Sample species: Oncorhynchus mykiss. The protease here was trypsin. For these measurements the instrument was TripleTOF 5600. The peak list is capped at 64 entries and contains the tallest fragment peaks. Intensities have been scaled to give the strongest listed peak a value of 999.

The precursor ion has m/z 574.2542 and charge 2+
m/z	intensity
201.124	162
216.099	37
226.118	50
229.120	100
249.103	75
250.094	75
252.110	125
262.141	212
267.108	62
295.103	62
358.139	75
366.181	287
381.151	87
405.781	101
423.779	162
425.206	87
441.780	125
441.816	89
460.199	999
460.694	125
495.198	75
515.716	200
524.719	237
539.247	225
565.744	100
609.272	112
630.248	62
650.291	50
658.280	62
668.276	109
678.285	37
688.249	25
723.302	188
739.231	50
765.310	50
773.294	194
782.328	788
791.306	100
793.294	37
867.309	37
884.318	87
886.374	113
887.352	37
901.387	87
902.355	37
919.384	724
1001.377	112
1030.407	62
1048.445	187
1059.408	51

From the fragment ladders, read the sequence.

A neutral mass of 1146.494 Da follows from the precursor at m/z 574.2542 with charge 2+.

y series, C-terminal end first, starting from the mass of water plus a proton (19.018):
y2 262.141: +243.123 = a gap that fits D + K, or R + S (order open)
y3 425.206: +163.065 = Y
y4 539.247: +114.041 = N
y5 668.276: +129.029 = E
y6 782.328: +114.052 = N
y7 919.384: +137.056 = H
y8 1048.445: +129.061 = E
Beyond the last y ion, up to the whole peptide (MH+): 99.06 = V

Stepping through the b ions from the N-terminus, beginning from a proton (1.007):
b2 229.120: +228.113 = a gap that fits D + L/I, or E + V, or M + P (order open)
b3 366.181: +137.061 = H
b5 609.272: +243.091 = a gap that fits D + Q, or E + N, or G + W (order open)
b6 723.302: +114.030 = N
b7 886.374: +163.072 = Y
The last b ion falls 243.12 short of MH+ minus water, which corresponds to a gap that fits D + K, or G + W, or R + S (order open)

So far the sequence reads VEHNENY{243.123}, with masses in place of the unread parts.

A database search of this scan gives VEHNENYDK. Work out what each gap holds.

243.123: DK, 243.122 by calculation
Its calculated mass is 1146.494 Da, and the precursor gives 1146.494.

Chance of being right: 99%
Peak identities: 201.124 (a2), 229.120 (b2), 252.110 (internal-HN), 262.141 (y2), 267.108 (internal-EH), 358.139 (internal-NEN), 366.181 (b3), 381.151 (internal-EHN), 425.206 (y3), 460.199 (y7^2), 495.198 (internal-HNEN), 515.716 (y8-H2O^2), 524.719 (y8^2), 539.247 (y4), 565.744 (parent-NH3^2), 609.272 (b5), 650.291 (y5-H2O), 668.276 (y5), 723.302 (b6), 765.310 (y6-NH3), 782.328 (y6), 886.374 (b7), 901.387 (y7-H2O), 902.355 (y7-NH3), 919.384 (y7), 1001.377 (b8), 1030.407 (y8-H2O), 1048.445 (y8)